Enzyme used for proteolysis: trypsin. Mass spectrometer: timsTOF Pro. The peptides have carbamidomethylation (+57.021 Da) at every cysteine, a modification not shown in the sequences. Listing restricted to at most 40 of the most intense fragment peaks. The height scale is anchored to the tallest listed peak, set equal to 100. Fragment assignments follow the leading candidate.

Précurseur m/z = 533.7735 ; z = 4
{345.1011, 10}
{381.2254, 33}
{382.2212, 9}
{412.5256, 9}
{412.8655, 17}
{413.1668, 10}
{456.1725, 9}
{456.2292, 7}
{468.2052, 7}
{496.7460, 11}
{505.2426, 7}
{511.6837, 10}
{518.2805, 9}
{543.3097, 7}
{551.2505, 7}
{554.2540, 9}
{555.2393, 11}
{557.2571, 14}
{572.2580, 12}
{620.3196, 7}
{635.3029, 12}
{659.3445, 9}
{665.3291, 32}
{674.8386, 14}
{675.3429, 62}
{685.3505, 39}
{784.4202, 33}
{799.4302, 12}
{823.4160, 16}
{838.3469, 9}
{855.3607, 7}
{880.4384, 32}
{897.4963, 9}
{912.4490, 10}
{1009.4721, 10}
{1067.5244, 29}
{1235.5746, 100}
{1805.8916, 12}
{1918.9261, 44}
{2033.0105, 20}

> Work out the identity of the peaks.
y3	381.2254
y4	518.2805
y7	823.4160
y8	880.4384
y9	1009.4721
y9^2	505.2426
y11	1235.5746
y11^3	412.5256
y12^2	674.8386
y16	1805.8916
y18	2033.0105
b5	557.2571
b6	685.3505
b7	784.4202
b8	897.4963
int(NDD)	345.1011
int(PEEG)	413.1668

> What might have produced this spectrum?
VLNDDKVLPEEGFGTHPHK (confident, 99%)

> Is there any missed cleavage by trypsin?
The number of missed sites is 1: after K6.

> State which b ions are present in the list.
b5, b6, b7 and b8.

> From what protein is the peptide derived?
Pirin domain protein (Amuc_1827, B2UN34), residues 43 to 61.

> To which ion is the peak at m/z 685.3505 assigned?
mz=685.3505; ion=b6; description=the first 6 residues (VLNDDK), charge 1+